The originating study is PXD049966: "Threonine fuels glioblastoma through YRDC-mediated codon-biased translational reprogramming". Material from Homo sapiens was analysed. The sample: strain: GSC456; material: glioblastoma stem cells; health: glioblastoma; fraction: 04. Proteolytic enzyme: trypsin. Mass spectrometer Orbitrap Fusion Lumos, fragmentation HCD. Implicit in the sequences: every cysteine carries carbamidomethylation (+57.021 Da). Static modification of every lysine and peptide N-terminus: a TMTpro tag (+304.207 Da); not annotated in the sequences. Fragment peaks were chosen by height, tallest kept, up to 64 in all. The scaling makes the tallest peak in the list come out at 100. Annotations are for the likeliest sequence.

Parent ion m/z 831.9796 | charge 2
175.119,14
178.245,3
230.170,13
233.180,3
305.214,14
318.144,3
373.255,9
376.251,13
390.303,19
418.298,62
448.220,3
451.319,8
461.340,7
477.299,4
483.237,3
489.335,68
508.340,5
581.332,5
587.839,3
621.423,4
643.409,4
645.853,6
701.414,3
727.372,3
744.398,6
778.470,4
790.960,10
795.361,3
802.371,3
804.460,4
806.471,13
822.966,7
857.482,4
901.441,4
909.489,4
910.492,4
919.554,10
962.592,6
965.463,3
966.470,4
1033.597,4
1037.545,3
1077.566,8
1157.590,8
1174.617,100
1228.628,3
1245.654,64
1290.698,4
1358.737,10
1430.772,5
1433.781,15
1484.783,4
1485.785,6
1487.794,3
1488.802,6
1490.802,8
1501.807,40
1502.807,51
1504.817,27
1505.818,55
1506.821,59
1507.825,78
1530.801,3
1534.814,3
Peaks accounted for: y1 175.119, y3 373.255, y6 744.398, y7 857.482, y9 1077.566, y10 1174.617, y11 1245.654, b1 418.298, b2 489.335, b4 643.409, b5 806.471, b6 919.554, b7 1033.597, b9 1290.698, y6-NH3 727.372, y10-NH3 1157.590, y11-NH3 1228.628, a1 390.303, a2 461.340, p-H2O^2+ 822.966, int(PGY) 318.144, int(GYIN) 448.220, tag ion 305.214
Potential peptides: {"LAPGYINQEVVR": "very strong"}
Modifications: only the fixed ones; Formula: C69[13C]7H124N18[15N]2O21; Calculated monoisotopic mass: 1661.9425 Da; Intensity explained: 47%; Backbone bonds with an ion: 9 of 11; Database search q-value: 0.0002; Protein match: F-box/LRR-repeat protein 18 (FBXL18, Q96ME1); Protein positions: 237-248; Order taken from the database: Q8-E9